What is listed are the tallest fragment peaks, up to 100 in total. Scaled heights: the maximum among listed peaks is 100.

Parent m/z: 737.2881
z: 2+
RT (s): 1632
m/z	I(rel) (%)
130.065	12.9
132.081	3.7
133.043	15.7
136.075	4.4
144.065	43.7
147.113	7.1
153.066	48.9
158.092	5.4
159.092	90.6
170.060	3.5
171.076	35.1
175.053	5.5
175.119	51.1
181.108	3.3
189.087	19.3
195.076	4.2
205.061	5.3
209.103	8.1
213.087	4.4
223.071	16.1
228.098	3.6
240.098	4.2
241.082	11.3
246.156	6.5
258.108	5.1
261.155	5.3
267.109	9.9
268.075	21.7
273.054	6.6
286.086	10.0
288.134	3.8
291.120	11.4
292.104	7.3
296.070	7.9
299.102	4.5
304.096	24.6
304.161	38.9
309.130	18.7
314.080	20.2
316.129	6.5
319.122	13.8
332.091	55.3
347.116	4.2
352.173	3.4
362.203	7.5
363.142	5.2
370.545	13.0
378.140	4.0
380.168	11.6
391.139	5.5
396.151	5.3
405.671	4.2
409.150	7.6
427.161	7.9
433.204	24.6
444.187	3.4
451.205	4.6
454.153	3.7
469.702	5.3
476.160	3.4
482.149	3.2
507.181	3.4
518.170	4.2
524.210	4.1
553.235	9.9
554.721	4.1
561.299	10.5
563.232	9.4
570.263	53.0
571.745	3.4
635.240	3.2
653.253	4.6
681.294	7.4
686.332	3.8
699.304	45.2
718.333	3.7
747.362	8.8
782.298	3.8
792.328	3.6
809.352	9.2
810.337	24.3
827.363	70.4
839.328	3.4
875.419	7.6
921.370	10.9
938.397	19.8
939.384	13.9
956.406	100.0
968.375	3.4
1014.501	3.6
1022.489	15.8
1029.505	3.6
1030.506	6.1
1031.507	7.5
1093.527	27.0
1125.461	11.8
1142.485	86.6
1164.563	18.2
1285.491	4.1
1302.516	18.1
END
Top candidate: [+42.0106]-EC[+57.0215]WEQEHEER - 0.99
Intensity explained: 64% | Cleavages seen: 9 of 9 | Taxon: Homo sapiens | Observed mass: 1472.562 Da
Fragment assignments: 133.043 (immonium C(cam)), 144.065 (a1), 158.092 (y1-NH3), 159.092 (immonium W), 175.119 (y1), 240.098 (int. EQ-H2O), 258.108 (int. EQ), 267.109 (int. EH), 288.134 (int. WE-CO), 304.096 (a2), 304.161 (y2), 314.080 (b2-H2O), 316.129 (int. WE), 319.122 (int. C[+57.0215]W-CO), 332.091 (b2), 347.116 (int. C[+57.0215]W), 378.140 (int. EHE-H2O), 396.151 (int. EHE), 405.671 (y6-NH3 2+), 433.204 (y3), 444.187 (int. WEQ), 469.702 (y7-H2O 2+), 476.160 (int. C[+57.0215]WE), 518.170 (b3), 524.210 (int. EQEH), 553.235 (y4-NH3), 563.232 (y8-NH3 2+), 570.263 (y4), 571.745 (y8 2+), 681.294 (y5-H2O), 699.304 (y5), 809.352 (y6-H2O), 810.337 (y6-NH3), 827.363 (y6), 938.397 (y7-H2O), 939.384 (y7-NH3), 956.406 (y7), 1125.461 (y8-NH3), 1142.485 (y8), 1285.491 (y9-NH3), 1302.516 (y9)

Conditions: The biological material was derived from Homo sapiens. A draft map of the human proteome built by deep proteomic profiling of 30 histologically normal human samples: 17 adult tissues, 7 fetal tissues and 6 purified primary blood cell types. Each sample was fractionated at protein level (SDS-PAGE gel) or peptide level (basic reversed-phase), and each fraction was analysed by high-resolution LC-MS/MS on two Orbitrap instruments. Experimental condition: clinical group: histologically normal; time: fetal; material: heart; extract: SDS-PAGE gel protein fractionation; method: gel fractionation, LTQ Orbitrap Velos; fraction: 20. Digestion enzyme: trypsin. Ions fragmented via HCD.